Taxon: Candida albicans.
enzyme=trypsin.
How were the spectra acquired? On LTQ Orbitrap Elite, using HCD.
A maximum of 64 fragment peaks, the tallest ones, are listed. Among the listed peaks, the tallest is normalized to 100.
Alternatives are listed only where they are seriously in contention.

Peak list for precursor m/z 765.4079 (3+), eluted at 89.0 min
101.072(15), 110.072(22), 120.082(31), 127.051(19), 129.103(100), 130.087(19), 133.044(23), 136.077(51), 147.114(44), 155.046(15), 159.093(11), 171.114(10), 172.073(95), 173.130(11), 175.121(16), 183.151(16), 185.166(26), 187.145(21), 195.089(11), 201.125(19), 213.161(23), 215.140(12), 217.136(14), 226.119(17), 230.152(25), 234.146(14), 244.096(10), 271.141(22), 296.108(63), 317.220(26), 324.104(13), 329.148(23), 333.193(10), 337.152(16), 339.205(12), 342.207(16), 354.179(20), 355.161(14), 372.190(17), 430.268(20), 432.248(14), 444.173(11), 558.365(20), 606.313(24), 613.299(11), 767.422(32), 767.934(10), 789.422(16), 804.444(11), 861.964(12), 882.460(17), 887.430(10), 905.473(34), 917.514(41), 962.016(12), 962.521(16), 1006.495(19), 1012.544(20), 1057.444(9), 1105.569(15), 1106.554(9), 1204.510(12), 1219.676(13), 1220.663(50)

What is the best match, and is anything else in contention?
GNVTLSDGTTKPIQYISSN[Deamidated]GLK (firm)

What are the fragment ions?
- 129.103: y1-H2O
- 172.073: b2
- 136.077: imm. Y
- 1220.663: y11
- 147.114: y1
- 905.473: y17^2
- 767.422: y14-NH3^2
- 317.220: y3
- 230.152: TK internal
- 606.313: y6
- 271.141: b3
- 187.145: TL-CO internal
- 1012.544: y19^2
- 354.179: b4-H2O
- 130.087: y1-NH3
- 201.125: VT internal
- 882.460: y8
- 372.190: b4
- 962.521: y18^2 M+1
- 155.046: b2-NH3
- 101.072: imm. Q
- 355.161: b4-NH3
- 432.248: y4
- 962.016: y18^2
- 215.140: TL internal
- 339.205: PIQ internal
- 861.964: y16^2
- 173.130: VT-CO internal
- 804.444: y15^2
- 171.114: GL internal

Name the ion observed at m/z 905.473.
The ion at m/z 905.473 is y17^2, corresponding to the last 17 residues (SDGTTKPIQYISSNGLK), charge 2+.

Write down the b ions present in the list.
b2, b3 and b4.

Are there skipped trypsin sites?
Missed sites: 0.